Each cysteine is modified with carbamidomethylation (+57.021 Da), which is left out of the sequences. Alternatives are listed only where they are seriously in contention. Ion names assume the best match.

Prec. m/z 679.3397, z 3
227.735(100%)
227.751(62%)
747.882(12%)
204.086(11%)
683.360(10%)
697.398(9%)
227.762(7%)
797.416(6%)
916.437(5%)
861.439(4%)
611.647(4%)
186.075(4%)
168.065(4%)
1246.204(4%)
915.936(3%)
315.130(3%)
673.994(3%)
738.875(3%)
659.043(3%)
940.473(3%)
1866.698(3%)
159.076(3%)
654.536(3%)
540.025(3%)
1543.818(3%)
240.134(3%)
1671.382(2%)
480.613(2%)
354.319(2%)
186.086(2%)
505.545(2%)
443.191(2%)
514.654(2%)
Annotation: 697.398 = y7, 683.360 = y13++, 747.882 = y14++ +E, 797.416 = y15++ +V, 861.439 = y16++ +Q, 315.130 = b3 +DAQ, 443.191 = b4 +Q, 738.875 = y14-H2O++, 159.076 = a2
Possible identities: {"DAQQVEPEGQEKPSPAAVR": "90%"}
Mods: none
Chemical formula: C85H138N26O32
Error: +0.1 ppm
Bond coverage: 5 of 18
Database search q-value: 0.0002
Measured neutral mass: 2034.997 Da

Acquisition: Cleavage enzyme: trypsin. Precursors were fragmented using HCD.